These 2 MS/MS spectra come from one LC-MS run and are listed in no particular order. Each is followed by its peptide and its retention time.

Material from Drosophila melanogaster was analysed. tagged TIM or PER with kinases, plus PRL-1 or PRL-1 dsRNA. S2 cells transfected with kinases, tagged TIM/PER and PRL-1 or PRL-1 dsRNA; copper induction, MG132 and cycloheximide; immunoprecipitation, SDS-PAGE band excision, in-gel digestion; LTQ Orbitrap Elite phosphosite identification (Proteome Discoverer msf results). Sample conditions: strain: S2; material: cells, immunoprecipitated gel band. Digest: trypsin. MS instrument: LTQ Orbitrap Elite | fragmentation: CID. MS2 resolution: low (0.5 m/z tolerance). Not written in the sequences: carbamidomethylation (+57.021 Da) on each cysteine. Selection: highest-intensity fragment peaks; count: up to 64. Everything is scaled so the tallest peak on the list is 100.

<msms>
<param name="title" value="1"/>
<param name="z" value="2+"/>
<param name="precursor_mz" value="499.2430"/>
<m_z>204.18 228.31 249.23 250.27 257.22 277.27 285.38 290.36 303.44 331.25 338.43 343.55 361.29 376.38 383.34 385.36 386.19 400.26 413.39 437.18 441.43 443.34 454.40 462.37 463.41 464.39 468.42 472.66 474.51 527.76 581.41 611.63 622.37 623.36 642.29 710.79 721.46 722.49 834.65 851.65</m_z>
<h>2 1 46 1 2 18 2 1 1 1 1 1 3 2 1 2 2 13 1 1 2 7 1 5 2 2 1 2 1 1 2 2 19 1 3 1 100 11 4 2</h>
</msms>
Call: YIVCWEK
Reliability: secure, 99%
Fragment annotation: a(2)+ at 249.23, b(2)+ at 277.27, y(5)++ at 361.29, y(3)+ at 462.37, y(3)+ iso1 at 463.41, y(4)+ at 622.37, y(4)+ iso1 at 623.36, y(5)+ at 721.46, b(5)+ at 722.49, y(6)+ at 834.65, b(6)+ at 851.65
RT (min): 48.5

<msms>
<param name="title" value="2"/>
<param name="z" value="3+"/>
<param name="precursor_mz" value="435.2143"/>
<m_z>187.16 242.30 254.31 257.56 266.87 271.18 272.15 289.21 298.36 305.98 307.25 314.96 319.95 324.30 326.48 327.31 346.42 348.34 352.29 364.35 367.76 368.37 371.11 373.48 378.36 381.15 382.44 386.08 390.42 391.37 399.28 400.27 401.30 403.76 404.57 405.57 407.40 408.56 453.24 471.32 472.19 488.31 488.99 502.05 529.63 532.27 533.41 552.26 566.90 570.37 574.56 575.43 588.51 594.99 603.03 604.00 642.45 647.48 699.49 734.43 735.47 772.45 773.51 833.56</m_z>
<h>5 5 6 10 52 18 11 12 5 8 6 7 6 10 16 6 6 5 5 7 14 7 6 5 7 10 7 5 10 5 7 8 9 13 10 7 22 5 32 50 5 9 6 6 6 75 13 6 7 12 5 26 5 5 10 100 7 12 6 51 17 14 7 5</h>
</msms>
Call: PGSSAAVSDPCKK
Reliability: secure, 99%
Fragment annotation: b(3)+ at 242.30, y(4)++ at 266.87, y(5)++ at 324.30, y(6)++ at 367.76, b(5)+ at 400.27, b(6)+ at 471.32, b(6)+ iso1 at 472.19, y(9)++ at 488.31, b(7)+ at 570.37, y(11)++ at 575.43, y(12)++ at 604.00, y(5)+ at 647.48, y(6)+ at 734.43, y(6)+ iso1 at 735.47, b(9)+ at 772.45, b(9)+ iso1 at 773.51, y(7)+ at 833.56
RT (min): 24.4